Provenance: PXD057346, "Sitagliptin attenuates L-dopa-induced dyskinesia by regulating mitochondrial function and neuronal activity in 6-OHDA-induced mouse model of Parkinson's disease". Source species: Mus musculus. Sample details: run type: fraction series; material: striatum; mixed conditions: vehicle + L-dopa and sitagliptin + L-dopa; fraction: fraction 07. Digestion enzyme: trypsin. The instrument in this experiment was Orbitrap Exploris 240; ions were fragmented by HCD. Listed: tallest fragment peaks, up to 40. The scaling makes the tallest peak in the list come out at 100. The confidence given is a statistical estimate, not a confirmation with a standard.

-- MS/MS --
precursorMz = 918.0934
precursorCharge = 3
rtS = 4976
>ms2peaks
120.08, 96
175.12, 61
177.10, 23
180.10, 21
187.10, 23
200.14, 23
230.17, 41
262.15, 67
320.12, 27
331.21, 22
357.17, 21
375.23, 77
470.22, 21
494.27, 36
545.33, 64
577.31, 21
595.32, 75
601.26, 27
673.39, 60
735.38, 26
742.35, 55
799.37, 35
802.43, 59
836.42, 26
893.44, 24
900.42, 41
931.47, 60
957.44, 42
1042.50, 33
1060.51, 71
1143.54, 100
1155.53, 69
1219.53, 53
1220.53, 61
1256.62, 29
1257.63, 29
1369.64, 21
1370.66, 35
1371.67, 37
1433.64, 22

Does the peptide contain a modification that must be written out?
Yes, the peptide carries a TMT 6/10/11-plex tag on the N-terminus, oxidation on M4 and oxidation on M13.

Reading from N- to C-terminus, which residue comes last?
R = arginine.

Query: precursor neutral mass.
2751.258 Da; that is (m/z − 1.00728) times 3.

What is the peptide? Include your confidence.
[TMT6plex]-TYTM[Oxidation]GTGFDVNIM[Oxidation]EEEQGIISR [high, 99%]

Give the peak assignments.
  175.12 y1
  262.15 y2
  375.23 y3
  545.33 y5
  673.39 y6
  802.43 y7
  931.47 y8
  1060.51 y9
  331.21 b1
  494.27 b2
  595.32 b3
  742.35 b4
  799.37 b5
  900.42 b6
  957.44 b7
  1219.53 b9
  1042.50 y9-H2O
  1143.54 y10-CH4SO
  1256.62 y11-CH4SO
  1370.66 y12-CH4SO
  577.31 b3-H2O
  735.38 b5-CH4SO
  836.42 b6-CH4SO
  893.44 b7-CH4SO
  1155.53 b9-CH4SO
  320.12 int(GFD)
  120.08 imm(F)
  230.17 tag ion
  1220.53 b9 isotope
  1257.63 y11-CH4SO isotope
  1371.67 y12-CH4SO isotope

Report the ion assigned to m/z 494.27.
m/z 494.27 is due to b2, that is, the first 2 residues (TY), charge 1+.

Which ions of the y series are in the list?
y1, y2, y3, y5, y6, y7, y8 and y9.